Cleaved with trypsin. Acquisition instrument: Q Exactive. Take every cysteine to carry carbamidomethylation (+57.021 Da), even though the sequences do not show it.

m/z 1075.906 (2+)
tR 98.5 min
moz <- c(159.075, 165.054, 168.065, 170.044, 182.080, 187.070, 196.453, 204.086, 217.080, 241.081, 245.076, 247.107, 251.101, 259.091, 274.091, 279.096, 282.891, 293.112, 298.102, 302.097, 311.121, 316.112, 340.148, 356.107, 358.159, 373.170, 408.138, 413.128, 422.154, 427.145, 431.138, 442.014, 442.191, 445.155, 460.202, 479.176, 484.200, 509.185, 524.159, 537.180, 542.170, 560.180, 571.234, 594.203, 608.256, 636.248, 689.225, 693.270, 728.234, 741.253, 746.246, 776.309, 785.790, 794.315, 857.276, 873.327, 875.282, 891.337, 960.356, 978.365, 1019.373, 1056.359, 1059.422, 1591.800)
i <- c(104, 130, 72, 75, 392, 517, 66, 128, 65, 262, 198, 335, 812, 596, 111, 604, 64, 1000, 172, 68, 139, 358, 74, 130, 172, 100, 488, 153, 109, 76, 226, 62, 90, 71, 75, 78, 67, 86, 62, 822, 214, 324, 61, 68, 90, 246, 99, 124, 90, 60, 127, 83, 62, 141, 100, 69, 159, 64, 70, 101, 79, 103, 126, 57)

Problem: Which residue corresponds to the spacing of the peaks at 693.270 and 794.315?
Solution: With a residue mass of 101.048, threonine (T) matches the gap of 101.045.

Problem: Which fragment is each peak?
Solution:
  182.080 y1 +Y
  311.121 y2 +E
  741.253 y6
  1056.359 y9 +GEE
  279.096 b2 +DY
  408.138 b3 +E
  537.180 b4 +E
  636.248 b5 +V
  693.270 b6 +G
  794.315 b7 +T
  293.112 y2-H2O
  422.154 y3-H2O
  479.176 y4-H2O
  776.309 b7-H2O
  891.337 b8-H2O
  978.365 b9-H2O
  251.101 a2
  509.185 a4
  608.256 a5
  159.075 internal GT
  187.070 internal GE
  217.080 internal TD
  241.081 internal EE-H2O
  245.076 internal ED
  259.091 internal EE
  298.102 internal GEE-H2O
  302.097 internal DEG
  316.112 internal GEE
  340.148 internal EEV-H2O
  358.159 internal EEV
  373.170 internal VGTD
  431.138 internal GEED
  445.155 internal EGEE

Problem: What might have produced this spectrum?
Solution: {"DYEEVGTDSVGEEDEGEEY": "very high, 99%"}

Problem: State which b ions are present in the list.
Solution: b2, b3, b4, b5, b6 and b7.

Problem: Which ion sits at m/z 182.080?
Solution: For m/z 182.080, the assignment is y1: the last residue (Y), charge 1+.

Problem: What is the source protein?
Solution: Tubulin alpha chain (LOC115577038, A0A671YYP4), residues 447 to 465.